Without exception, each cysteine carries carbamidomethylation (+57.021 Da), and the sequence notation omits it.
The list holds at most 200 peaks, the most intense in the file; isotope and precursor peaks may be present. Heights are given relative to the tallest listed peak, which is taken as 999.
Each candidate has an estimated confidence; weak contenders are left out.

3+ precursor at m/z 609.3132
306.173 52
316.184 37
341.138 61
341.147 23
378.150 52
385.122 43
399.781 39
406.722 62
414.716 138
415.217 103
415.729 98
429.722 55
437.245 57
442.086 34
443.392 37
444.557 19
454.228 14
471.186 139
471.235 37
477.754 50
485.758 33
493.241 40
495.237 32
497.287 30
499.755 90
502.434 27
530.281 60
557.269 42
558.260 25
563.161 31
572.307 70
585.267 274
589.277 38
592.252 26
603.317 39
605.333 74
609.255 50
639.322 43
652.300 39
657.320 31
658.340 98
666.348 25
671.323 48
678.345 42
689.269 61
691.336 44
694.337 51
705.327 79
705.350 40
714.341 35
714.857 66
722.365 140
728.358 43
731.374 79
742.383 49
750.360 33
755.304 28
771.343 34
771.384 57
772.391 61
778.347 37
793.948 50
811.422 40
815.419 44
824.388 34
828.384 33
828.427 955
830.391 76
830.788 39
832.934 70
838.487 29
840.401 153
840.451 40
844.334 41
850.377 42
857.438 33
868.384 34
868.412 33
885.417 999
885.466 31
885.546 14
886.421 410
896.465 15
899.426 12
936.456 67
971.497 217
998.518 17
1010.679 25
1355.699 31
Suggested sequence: YLGHSVNNIPQDMLPK
Probability: 0.99
Mods: none
Chemical formula: C81H128N22O24S
Calculated mass: 1824.9193 Da
Mass error: -0.8 ppm
Explained intensity: 52%
Bond coverage: 8 of 15
Source protein: Putrescine-binding periplasmic protein (CCNA_03239, A0A0H3CBV6)
Residues: 199-214
Measured neutral mass: 1824.918 Da
Stretches of unproven order: Y1-H4, V6-N7, D12-P15
Fragment annotation: y_5 at 603.317; y_6 +Q at 731.374; y_7 +P at 828.427; y_7²⁺ at 414.716; y_12 at 1355.699; y_12²⁺ at 678.345; b_4 at 471.235; b_5 +S at 558.260; b_7 +VN at 771.384; b_8 +N at 885.417; b_9 +I at 998.518; b_9²⁺ at 499.755; b_15²⁺ at 840.401; y_6-NH3 at 714.341; b_6-H2O at 639.322; b_8-NH3 at 868.384; internal PQD at 341.147; internal IPQD at 454.228; internal PQDML at 585.267; y_7²⁺+i at 415.217; b_8+i at 886.421

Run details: The sample originates from Caulobacter vibrioides NA1000. Enzyme: trypsin. MS instrument: timsTOF Pro.